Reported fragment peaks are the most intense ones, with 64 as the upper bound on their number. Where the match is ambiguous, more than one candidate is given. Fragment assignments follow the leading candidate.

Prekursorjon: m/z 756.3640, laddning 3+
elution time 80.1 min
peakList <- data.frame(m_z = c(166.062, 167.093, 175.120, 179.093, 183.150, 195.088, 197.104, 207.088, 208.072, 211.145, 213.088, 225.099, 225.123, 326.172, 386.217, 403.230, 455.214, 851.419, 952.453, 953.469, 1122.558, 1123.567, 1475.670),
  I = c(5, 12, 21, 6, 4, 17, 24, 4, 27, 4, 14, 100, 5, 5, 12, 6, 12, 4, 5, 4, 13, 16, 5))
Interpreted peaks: y1 +R = 175.120; y3 +LD = 403.230; y7 = 952.453; y9 +GL = 1122.558; b2 +SH = 225.099; b2-H2O = 207.088; a2 = 197.104; int. HG-CO = 167.093; int. HG = 195.088; int. PD = 213.088; int. PDL = 326.172; int. PDLE = 455.214; y9 13C = 1123.567
Match: SHPDLEIESHGLTFWDLDR - strong, 90%
Mods: none; Calculated monoisotopic mass: 2266.0655 Da; Bonds covered: 5 of 18; Neutral mass: 2266.070 Da; Stretches of unproven order: S1-H2, P3-H10, G11-L12, T13-D16, L17-D18

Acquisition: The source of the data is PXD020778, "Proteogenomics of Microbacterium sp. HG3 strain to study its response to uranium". Species sampled: Microbacterium sp. Sample conditions: strain: HG3. Digested with trypsin. Spectrometer: Q Exactive HF.